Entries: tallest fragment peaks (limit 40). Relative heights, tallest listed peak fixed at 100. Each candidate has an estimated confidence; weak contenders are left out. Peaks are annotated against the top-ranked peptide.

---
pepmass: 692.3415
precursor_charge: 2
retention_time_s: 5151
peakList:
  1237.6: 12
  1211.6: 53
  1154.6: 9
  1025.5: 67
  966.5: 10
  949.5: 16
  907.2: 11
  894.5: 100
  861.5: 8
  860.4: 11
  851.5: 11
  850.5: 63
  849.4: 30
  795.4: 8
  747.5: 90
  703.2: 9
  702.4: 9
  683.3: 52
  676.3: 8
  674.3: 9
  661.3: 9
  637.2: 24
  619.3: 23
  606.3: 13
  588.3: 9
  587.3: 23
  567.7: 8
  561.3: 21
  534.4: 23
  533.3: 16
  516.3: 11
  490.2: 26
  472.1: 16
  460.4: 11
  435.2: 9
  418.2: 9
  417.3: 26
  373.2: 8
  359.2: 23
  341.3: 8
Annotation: 373.2 (y3 +LLK); 460.4 (y4 +S); 561.3 (y5 +T); 747.5 (y7 +GE); 894.5 (y8 +F); 1025.5 (y9 +M); 1154.6 (y10 +E); 1211.6 (y11 +G); 606.3 (y11++); 359.2 (b4); 490.2 (b5 +M); 637.2 (b6 +F); 1237.6 (b12); 341.3 (b4-H2O); 472.1 (b5-H2O); 619.3 (b6-H2O); 676.3 (b7-H2O); 795.4 (a8); 683.3 (precursor-H2O++)
Rank 1: TAGEMFGETSLLK, probability 99%
Chemical formula: C60H98N14O21S
Calculated monoisotopic mass: 1382.6752 Da
Precursor mass error: -4.9 ppm
Matched intensity: 63%
Bond coverage: 9 of 12
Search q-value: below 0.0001
From protein: cGMP-dependent protein kinase (AB1Y20_020340, A0AB34JUU7)
Protein positions: 399-411
Taxon: Prymnesium parvum
Neutral mass: 1382.668 Da
Residues whose order the peaks leave open: T1-A2, G7-E8

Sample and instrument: Species of origin: Prymnesium parvum. Recorded for this sample: strain: 12B1; material: lyophilized cell pellet; extract: tryptic peptides (urea/SDS lysate). Enzymatic digestion was performed using trypsin. Fragment spectra were generated by CID and measured on Orbitrap Fusion. MS2 resolution: low (0.5 m/z tolerance).